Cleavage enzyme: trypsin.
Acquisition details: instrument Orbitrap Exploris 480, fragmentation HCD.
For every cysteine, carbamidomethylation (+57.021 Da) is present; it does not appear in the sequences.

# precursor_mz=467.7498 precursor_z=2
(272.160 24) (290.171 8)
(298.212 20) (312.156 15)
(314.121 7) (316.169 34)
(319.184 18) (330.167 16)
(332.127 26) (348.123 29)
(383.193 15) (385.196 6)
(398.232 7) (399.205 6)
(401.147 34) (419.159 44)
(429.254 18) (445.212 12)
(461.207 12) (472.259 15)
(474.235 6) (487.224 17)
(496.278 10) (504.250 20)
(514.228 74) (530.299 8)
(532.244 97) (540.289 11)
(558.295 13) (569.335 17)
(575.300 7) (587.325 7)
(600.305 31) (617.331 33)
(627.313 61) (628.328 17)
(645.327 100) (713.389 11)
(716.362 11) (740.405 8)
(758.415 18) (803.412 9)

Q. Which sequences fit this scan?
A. LSEMALLAS (very high, 98%)

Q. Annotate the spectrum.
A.
| m/z | ion |
|---|---|
| 290.171 | y3 |
| 330.167 | b3 |
| 461.207 | b4 |
| 532.244 | b5 |
| 645.327 | b6 |
| 758.415 | b7 |
| 272.160 | y3-H2O |
| 587.325 | y6-H2O |
| 716.362 | y7-H2O |
| 312.156 | b3-H2O |
| 514.228 | b5-H2O |
| 627.313 | b6-H2O |
| 740.405 | b7-H2O |
| 504.250 | a5 |
| 617.331 | a6 |
| 298.212 | internal ALL |
| 316.169 | internal MAL |
| 332.127 | internal EMA |
| 348.123 | internal SEM |
| 419.159 | internal SEMA |
| 429.254 | internal MALL |
| 445.212 | internal EMAL |

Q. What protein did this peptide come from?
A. Propionyl-CoA carboxylase, alpha subunit (pccA, Q1DDA2), residues 457 to 465.

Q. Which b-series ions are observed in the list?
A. b3, b4, b5, b6 and b7.

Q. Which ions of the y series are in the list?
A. y3.